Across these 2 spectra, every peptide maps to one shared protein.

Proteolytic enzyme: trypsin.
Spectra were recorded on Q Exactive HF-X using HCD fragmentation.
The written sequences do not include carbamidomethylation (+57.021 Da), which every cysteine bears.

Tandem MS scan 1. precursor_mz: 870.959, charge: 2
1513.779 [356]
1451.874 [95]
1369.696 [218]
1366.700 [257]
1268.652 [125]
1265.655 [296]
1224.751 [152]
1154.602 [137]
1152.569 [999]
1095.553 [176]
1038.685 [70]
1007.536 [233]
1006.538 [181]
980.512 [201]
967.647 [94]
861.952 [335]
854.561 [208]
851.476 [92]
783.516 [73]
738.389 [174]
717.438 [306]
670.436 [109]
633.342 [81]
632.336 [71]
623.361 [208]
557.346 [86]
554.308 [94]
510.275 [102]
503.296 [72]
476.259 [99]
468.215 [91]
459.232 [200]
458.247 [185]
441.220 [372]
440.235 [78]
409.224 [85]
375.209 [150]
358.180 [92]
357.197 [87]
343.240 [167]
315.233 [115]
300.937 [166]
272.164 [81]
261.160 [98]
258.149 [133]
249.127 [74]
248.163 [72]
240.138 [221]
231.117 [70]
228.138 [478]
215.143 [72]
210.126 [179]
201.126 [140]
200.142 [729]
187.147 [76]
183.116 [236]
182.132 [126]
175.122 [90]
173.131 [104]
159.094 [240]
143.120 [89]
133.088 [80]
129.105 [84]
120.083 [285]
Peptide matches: {"QVFTIGDEIDLTSFR": "near certain"}
Explained peaks: 120.08: immonium F | 175.12: y1 | 187.15: TI-CO internal | 200.14: a2 | 210.13: b2-H2O | 215.14: TI internal | 228.14: b2 | 231.12: FT-H2O internal | 249.13: FT internal | 272.16: TIG internal | 357.20: b3-H2O | 358.18: b3-NH3 | 375.21: b3 | 409.22: y3 | 458.25: b4-H2O | 459.23: b4-NH3 | 476.26: b4 | 510.28: y4 | 623.36: y5 | 738.39: y6 | 851.48: y7 | 861.95: p-H2O(2+) | 980.51: y8 | 1095.55: y9 | 1152.57: y10 | 1265.66: y11 | 1366.70: y12 | 1513.78: y13
Likely also present: VTGITNFGAFVELEGGK, charge 2, m/z 869.97; its peaks: 201.13: b2 | 258.15: b3 | 261.16: y3 | 632.34: y6 | 1006.54: y10

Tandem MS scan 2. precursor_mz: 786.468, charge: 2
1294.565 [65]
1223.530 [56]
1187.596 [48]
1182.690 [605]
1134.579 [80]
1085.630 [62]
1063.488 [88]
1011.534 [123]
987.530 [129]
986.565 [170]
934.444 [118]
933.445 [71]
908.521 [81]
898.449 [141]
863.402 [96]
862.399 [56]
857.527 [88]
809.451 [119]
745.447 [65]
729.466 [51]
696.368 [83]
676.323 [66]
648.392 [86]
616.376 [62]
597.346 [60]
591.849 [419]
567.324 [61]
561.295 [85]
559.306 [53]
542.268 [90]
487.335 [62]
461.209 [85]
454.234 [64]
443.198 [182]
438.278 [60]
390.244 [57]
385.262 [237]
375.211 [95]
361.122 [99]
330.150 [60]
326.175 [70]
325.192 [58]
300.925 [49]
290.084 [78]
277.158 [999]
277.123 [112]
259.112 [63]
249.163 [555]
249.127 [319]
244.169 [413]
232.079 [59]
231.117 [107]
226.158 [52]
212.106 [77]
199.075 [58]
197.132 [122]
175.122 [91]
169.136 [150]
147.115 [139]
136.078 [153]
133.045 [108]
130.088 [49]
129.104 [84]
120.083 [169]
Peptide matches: {"LYIPVEQLELVQK": "near certain"}
Explained peaks: 129.10: y1-H2O | 130.09: y1-NH3 | 136.08: immonium Y | 147.12: y1 | 249.16: a2 | 277.16: b2 | 326.18: PVE internal | 390.24: b3 | 454.23: PVEQ internal | 487.34: y4 | 567.32: PVEQL internal | 591.85: y10(2+) | 616.38: y5 | 648.39: y11(2+) | 696.37: PVEQLE internal | 729.47: y6 | 857.53: y7 | 986.57: y8 | 1085.63: y9 | 1182.69: y10
Likely also present: EFACEAWDWMPK, charge 2, m/z 785.34; its peaks: 244.17: y2 | 277.12: b2 | 375.21: y3 | 561.30: y4 | 676.32: y5 | 862.40: y6 | 933.45: y7

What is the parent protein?
Transcription-repair-coupling factor (mfd, A0A2X0SDE7, Brochothrix thermosphacta).

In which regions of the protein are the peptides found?
QVFTIGDEIDLTSFR (141-155), LYIPVEQLELVQK (543-555).

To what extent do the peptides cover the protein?
The protein has 1178 residues and they cover 28 of them (2%).